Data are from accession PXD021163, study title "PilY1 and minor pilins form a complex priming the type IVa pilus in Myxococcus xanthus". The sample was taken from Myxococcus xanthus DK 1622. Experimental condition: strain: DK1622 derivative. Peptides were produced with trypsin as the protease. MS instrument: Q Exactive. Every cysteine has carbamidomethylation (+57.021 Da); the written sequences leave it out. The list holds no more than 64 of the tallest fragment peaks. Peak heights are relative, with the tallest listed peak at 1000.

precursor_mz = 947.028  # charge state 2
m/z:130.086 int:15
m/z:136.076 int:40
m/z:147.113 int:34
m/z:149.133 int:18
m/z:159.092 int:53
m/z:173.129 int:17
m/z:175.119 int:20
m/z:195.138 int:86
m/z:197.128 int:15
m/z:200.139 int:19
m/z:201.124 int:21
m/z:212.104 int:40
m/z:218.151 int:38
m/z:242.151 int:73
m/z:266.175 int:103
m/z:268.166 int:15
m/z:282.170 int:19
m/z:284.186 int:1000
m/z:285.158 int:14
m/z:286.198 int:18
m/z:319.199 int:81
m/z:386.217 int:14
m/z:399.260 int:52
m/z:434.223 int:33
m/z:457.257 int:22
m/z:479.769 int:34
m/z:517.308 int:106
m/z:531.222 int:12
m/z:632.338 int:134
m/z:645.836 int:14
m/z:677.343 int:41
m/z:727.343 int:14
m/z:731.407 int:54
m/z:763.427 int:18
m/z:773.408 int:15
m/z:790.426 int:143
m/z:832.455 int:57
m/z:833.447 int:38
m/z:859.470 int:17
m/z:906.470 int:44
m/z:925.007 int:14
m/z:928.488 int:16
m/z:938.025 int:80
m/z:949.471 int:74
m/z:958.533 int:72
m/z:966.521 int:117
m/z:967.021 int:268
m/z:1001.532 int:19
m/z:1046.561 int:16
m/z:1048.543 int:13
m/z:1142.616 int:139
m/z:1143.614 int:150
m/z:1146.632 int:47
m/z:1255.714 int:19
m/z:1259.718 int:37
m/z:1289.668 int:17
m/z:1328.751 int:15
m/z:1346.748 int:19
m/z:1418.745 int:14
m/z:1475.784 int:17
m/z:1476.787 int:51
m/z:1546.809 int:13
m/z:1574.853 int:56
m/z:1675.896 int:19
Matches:
  GTPGPRPLGDVVISLDTAK [90%]
Modified residues: none
Elemental formula: C83H141N23O27
Calculated mass: 1892.0367 Da
Bonds covered: 7 of 18
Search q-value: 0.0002
Organism: Myxococcus xanthus
Order not shown by the fragments: G1-V12
Peaks accounted for:
y(1)-NH3	130.086
y(1)	147.113
y(2)-H2O	200.139
y(2)-NH3	201.124
y(2)	218.151
y(3)	319.199
y(4)	434.223
y(17)-NH3 2+	859.470
precursor-H2O 2+	938.025
b(12)	1146.632
b(13)	1259.718
b(14)-H2O	1328.751
b(14)	1346.748
b(16)	1574.853
b(17)	1675.896